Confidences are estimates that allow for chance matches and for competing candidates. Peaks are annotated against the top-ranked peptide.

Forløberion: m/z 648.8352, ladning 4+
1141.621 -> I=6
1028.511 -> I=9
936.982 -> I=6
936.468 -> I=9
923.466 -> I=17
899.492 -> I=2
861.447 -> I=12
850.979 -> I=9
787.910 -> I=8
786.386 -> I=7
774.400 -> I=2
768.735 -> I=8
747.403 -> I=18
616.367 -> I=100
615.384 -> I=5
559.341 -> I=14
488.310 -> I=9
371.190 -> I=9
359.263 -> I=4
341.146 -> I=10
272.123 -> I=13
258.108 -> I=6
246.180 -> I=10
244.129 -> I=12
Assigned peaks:
* 244.129 = a3
* 246.180 = y2
* 258.108 = GAQ(+0.98) internal
* 272.123 = b3
* 341.146 = b4-H2O
* 359.263 = y3
* 371.190 = GAQ(+0.98)L internal
* 488.310 = y4
* 559.341 = y5
* 616.367 = y6
* 747.403 = y7
* 774.400 = y21^3
* 786.386 = b8
* 861.447 = y8
* 899.492 = b9
* 923.466 = b17^2
* 1028.511 = b10
* 1141.621 = b11
Best hit: DGVSVAKEIELKDAFENMGAQ(+0.98)LVK
Assignment confidence: 98%
Modifications: deamidation on Q21 | Formula: C113H186N28O39S | Bonds covered: 12 of 23 | Observed mass: 2591.312 Da

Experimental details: The sample was prepared from Pseudomonas putida KT2440. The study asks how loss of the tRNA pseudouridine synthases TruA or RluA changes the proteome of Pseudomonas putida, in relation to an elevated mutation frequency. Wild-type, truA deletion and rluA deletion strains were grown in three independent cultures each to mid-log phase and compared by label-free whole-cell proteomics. The proteins were cleaved with trypsin. The instrument in this experiment was LTQ Orbitrap XL.